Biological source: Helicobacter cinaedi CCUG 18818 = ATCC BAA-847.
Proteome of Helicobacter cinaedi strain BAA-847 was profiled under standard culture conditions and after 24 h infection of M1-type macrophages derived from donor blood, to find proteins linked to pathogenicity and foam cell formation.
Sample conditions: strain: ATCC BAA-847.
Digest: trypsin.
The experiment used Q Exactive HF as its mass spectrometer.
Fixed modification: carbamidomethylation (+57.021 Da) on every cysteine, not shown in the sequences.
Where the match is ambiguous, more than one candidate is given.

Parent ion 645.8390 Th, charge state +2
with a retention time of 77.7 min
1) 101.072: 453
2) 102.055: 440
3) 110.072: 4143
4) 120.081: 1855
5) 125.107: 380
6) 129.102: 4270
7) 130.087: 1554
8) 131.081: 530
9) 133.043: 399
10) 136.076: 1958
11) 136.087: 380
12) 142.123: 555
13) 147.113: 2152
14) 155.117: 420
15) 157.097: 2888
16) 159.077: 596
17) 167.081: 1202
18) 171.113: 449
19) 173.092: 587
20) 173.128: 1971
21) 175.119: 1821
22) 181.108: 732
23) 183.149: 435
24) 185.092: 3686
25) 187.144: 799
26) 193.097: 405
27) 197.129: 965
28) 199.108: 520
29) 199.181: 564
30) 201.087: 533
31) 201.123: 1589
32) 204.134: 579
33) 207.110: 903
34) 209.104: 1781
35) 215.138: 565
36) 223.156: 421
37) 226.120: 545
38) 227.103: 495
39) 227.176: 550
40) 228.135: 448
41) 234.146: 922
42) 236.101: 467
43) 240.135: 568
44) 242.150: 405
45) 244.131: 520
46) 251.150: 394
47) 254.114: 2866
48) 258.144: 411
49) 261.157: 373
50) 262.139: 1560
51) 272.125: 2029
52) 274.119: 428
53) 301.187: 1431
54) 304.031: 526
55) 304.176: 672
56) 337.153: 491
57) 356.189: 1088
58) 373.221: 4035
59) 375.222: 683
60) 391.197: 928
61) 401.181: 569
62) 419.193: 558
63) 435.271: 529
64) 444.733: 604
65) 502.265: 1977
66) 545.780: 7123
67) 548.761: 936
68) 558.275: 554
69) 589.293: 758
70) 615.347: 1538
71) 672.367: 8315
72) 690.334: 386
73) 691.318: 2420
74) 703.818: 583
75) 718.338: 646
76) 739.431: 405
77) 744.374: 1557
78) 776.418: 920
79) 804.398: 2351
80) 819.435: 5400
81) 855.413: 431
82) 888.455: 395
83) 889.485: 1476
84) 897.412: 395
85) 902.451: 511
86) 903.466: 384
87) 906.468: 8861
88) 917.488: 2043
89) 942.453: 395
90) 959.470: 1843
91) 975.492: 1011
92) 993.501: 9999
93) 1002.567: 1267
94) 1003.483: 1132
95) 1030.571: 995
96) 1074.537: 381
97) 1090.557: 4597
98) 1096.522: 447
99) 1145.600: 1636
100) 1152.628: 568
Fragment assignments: 175.119 is y1 +R, 373.221 is y3 +PT, 502.265 is y4 +E, 615.347 is y5 +L, 672.367 is y6 +G, 819.435 is y7 +F, 906.468 is y8 +S, 993.501 is y9 +S, 1090.557 is y10 +P, 545.780 is y10++, 589.293 is y11++ +S, 201.123 is b2 +LS, 356.189 is y3-NH3, 888.455 is y8-H2O, 444.733 is y8-H2O++, 975.492 is y9-H2O, 173.128 is a2, 157.097 is internal-SP-CO, 167.081 is internal-SP-H2O, 171.113 is internal-GL, 185.092 is internal-SP, 199.108 is internal-PT, 227.103 is internal-EP, 254.114 is internal-SPS-H2O, 272.125 is internal-SPS, 419.193 is internal-PSSF, 102.055 is E immonium, 120.081 is F immonium
Hits:
  LSPSSFGLEPTR [0.99]
PTMs: none
Error: +1.5 ppm
Explained intensity: 55%
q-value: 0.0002
Observed mass: 1289.663 Da
Probable second peptide in the scan: RGDFSQILLDK, 2+, precursor 646.36. Ions: 147.113 is y1, 262.139 is y2, 375.222 is y3, 691.318 is b6, 804.398 is b7, 917.488 is b8, 1030.571 is b9, 1145.600 is b10